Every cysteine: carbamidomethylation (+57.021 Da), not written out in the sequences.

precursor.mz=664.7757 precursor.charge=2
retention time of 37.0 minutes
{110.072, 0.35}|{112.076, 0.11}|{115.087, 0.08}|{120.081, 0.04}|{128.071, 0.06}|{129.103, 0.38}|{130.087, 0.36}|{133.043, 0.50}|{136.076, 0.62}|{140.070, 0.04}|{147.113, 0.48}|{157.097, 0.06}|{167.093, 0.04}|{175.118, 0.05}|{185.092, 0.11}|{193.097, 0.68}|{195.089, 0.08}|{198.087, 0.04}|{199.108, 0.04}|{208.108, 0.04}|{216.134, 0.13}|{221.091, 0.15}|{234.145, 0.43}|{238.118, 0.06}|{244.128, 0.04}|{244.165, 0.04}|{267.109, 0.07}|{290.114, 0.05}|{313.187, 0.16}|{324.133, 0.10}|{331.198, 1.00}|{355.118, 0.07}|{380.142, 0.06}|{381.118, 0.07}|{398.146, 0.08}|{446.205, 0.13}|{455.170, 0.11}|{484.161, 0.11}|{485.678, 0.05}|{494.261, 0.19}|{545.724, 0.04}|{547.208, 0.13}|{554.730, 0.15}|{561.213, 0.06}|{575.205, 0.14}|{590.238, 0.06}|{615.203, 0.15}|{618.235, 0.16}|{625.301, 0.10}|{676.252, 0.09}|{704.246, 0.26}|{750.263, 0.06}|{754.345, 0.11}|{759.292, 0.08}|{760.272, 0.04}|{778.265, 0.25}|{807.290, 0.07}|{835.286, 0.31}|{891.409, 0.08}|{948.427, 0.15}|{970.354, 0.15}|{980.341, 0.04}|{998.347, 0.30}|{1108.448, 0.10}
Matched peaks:
| m/z | ion |
|---|---|
| 147.113 | y(1) +K |
| 234.145 | y(2) +S |
| 331.198 | y(3) +P |
| 494.261 | y(4) +Y |
| 625.301 | y(5) +M |
| 754.345 | y(6) +E |
| 891.409 | y(7) +H |
| 446.205 | y(7)^2+ |
| 948.427 | y(8) +G |
| 1108.448 | y(9) +C |
| 554.730 | y(9)^2+ |
| 221.091 | b(2) +GY |
| 381.118 | b(3) +C |
| 575.205 | b(5) +GH |
| 704.246 | b(6) +E |
| 835.286 | b(7) +M |
| 998.347 | b(8) +Y |
| 129.103 | y(1)-H2O |
| 130.087 | y(1)-NH3 |
| 216.134 | y(2)-H2O |
| 313.187 | y(3)-H2O |
| 545.724 | y(9)-H2O^2+ |
| 980.341 | b(8)-H2O |
| 193.097 | a(2) |
| 547.208 | a(5) |
| 676.252 | a(6) |
| 807.290 | a(7) |
| 970.354 | a(8) |
| 157.097 | internal PS-CO |
| 167.093 | internal GH-CO |
| 185.092 | internal PS |
| 195.089 | internal GH |
| 267.109 | internal HE |
| 324.133 | internal GHE |
| 355.118 | internal CGH |
| 398.146 | internal HEM |
| 455.170 | internal GHEM |
| 484.161 | internal CGHE |
| 561.213 | internal HEMY |
| 110.072 | immonium H |
| 133.043 | immonium C(cam) |
| 136.076 | immonium Y |
Best candidate: GYCGHEMYPSK, 0.99
PTMs: only the fixed ones
Chemical formula: C57H81N15O18S2
Matched intensity: 84%
Bonds covered: 9 of 10
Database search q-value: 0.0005
Measured neutral mass: 1327.537 Da
Order not shown by the fragments: G1-Y2

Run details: Digestion: trypsin. Spectra were acquired by HCD fragmentation; the instrument was Q Exactive HF.